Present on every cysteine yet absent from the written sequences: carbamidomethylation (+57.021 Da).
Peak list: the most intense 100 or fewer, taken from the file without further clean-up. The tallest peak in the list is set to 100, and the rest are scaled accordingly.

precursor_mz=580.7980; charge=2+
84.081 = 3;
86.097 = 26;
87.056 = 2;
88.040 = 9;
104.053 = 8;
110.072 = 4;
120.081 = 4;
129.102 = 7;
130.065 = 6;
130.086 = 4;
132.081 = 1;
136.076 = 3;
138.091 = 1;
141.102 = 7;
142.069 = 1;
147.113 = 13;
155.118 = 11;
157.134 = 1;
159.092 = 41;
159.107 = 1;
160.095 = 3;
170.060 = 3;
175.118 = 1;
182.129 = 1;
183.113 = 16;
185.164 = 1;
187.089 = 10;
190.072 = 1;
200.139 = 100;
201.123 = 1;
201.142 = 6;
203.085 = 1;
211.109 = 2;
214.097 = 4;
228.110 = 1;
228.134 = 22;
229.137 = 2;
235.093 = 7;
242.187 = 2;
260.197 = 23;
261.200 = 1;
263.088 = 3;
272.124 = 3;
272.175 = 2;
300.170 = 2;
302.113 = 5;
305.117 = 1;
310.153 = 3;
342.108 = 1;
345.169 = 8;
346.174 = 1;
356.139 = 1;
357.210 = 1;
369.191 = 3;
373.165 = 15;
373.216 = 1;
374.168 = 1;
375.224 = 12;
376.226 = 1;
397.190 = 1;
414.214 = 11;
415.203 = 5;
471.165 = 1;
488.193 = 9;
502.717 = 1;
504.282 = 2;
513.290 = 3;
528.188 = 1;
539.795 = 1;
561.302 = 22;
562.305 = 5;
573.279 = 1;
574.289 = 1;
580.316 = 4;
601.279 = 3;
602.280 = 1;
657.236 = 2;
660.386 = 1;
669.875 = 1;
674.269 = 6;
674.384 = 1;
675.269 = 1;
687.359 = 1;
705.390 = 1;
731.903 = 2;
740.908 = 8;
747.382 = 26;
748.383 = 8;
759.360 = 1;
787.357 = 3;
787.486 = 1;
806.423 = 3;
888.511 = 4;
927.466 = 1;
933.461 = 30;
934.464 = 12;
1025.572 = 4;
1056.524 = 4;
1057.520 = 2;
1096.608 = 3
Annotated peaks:
K-NH3 immonium	84.081
L/I immonium	86.097
a1	87.056
D immonium	88.040
y1-H2O	129.102
y1-NH3	130.086
y1	147.113
W immonium	159.092
W immonium isotope	160.095
a2	200.139
a2 isotope	201.142
b2-NH3	211.109
b2	228.134
b2 isotope	229.137
y2-H2O	242.187
y2	260.197
y2 isotope	261.200
int(LW-CO)	272.175
int(LW)	300.170
int(WD)	302.113
int(WW-CO)	345.169
int(WW-CO) isotope	346.174
y3-H2O	357.210
int(WW)	373.165
int(WW) isotope	374.168
y3	375.224
y3 isotope	376.226
b3-NH3	397.190
b3	414.214
int(WWD)	488.193
y4	561.302
y4 isotope	562.305
int(WWDI)	601.279
int(WWDI) isotope	602.280
int(WWWD)	674.269
int(WWWD) isotope	675.269
y5	747.382
y5 isotope	748.383
y6	933.461
y6 isotope	934.464
Rank 1: NLWWWDIK [0.99]
Mods: none; Chemical formula: C59H77N13O12; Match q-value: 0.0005; Neutral mass: 1159.581 Da; Residues the ladder does not order: N1-L2
Likely also present: MMAAELAHTLLSLGER (3+, m/z 581.63): y1 175.118, b2 263.088, y6 674.384, y8 888.511, y9 1025.572, y10 1096.608

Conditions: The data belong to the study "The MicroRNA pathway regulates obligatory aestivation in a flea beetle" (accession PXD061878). Source organism: Psylliodes chrysocephalus. Experimental condition: material: whole body, adult females (pool of 4). Digestion was done with trypsin. Note that the data were acquired on Q Exactive with HCD fragmentation.